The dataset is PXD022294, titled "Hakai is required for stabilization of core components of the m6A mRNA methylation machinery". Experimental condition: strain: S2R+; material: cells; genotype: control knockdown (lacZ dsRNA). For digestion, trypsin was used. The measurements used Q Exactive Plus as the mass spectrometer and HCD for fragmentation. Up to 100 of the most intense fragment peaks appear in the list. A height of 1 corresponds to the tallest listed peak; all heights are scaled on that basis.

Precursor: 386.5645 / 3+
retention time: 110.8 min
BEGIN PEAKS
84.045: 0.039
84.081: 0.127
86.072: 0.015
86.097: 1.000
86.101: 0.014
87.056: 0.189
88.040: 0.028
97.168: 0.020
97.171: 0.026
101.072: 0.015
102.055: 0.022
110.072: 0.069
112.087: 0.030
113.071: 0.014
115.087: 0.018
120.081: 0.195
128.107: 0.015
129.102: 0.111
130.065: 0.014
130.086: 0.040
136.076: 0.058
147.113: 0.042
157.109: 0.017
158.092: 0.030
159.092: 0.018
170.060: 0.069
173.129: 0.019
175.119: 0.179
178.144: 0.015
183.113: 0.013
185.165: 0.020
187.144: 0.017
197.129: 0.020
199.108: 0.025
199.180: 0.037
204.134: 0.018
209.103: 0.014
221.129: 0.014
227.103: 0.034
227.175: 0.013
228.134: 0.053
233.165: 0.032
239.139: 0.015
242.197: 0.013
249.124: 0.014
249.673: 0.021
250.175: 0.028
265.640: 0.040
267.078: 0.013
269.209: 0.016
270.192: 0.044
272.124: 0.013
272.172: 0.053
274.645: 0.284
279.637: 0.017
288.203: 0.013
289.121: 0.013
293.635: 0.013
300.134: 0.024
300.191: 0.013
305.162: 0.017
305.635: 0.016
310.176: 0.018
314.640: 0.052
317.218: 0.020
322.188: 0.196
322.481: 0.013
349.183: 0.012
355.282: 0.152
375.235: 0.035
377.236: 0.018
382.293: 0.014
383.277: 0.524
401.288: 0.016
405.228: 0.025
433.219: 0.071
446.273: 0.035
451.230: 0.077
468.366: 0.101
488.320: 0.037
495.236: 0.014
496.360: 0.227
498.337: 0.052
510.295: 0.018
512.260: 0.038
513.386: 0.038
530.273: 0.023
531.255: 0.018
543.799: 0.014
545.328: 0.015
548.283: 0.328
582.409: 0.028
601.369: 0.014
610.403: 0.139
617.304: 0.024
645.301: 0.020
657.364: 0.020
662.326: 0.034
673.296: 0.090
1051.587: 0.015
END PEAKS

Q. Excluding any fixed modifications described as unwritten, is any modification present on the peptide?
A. Negative.

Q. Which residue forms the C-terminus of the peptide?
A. R (arginine).

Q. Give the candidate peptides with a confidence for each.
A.
1. RLIINPEFR	firm

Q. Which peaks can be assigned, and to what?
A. y1 (175.119) | y2 (322.188) | y3 (451.230) | y4 (548.283) | y4++ (274.645) | y5 (662.326) | b2 (270.192) | b3 (383.277) | b4 (496.360) | b5 (610.403) | y1-H2O (157.109) | y1-NH3 (158.092) | y2-NH3 (305.162) | y3-H2O (433.219) | y4-H2O (530.273) | y4-NH3 (531.255) | y4-H2O++ (265.640) | y5-NH3 (645.301) | a2 (242.197) | a3 (355.282) | a4 (468.366) | a5 (582.409) | int PE-CO (199.108) | int LI-CO (199.180) | int PE (227.103) | int LI (227.175) | int IN (228.134) | immonium E-H2O (84.045) | immonium L/I (86.097) | immonium N (87.056) | immonium E (102.055) | immonium R-NH3 (112.087) | immonium F (120.081)